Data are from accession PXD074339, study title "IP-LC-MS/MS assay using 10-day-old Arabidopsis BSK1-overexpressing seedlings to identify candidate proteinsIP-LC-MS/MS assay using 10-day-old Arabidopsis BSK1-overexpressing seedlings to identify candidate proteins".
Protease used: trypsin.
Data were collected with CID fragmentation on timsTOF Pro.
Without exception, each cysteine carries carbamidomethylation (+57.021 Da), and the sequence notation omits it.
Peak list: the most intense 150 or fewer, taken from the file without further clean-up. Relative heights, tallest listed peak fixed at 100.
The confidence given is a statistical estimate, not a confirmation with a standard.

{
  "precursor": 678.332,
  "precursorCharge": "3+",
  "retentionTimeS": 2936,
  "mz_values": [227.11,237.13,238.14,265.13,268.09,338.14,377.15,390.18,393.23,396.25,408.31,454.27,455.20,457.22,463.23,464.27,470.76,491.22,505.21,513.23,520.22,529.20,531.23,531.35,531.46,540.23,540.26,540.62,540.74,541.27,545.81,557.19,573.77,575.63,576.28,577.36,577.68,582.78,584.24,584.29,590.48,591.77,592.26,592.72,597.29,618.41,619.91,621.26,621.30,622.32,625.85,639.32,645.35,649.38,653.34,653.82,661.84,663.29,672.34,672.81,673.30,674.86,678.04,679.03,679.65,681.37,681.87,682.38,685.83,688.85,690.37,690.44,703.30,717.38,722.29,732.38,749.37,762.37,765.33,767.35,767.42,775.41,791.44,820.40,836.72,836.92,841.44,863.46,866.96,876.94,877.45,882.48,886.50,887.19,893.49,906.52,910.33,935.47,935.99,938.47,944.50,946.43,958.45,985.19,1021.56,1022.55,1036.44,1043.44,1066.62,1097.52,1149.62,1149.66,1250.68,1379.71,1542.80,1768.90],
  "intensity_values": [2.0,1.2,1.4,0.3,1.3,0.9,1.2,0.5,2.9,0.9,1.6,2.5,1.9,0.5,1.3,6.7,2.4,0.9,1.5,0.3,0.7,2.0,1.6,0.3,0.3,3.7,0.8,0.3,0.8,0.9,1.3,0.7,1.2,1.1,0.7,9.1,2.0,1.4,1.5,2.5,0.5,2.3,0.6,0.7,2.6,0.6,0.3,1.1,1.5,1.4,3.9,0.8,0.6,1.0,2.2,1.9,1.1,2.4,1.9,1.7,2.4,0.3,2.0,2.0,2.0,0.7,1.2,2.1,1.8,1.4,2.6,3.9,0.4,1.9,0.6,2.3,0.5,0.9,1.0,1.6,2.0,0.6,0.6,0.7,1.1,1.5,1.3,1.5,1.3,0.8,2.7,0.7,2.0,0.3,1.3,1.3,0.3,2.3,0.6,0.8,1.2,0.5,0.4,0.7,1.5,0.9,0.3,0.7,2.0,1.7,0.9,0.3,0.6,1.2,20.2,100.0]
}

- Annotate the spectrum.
  y3 +AFR: 393.23
y4 +A: 464.27
y5 +L: 577.36
y6 +I: 690.44
y8 +TD: 906.52
y9 +D: 1021.56
y10 +K: 1149.66
y11 +T: 1250.68
y11 2+: 625.85
y12 +E: 1379.71
y12 2+: 690.37
y13 +Y: 1542.80
y15 +PE: 1768.90
y16 2+ +T: 935.47
b2 +YT: 265.13
b4 +PE: 491.22
y12-H2O 2+: 681.37
b6-H2O: 765.33
b11-H2O 2+: 663.29
a2: 237.13
a4: 463.23
prec-H2O 3+: 672.34
internal PE: 227.11
y12-H2O 2+ 13C: 681.87
y9 13C: 1022.55

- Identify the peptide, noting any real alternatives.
  YTPEYETKDTDILAAFR, almost certain

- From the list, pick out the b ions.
  b2 and b4.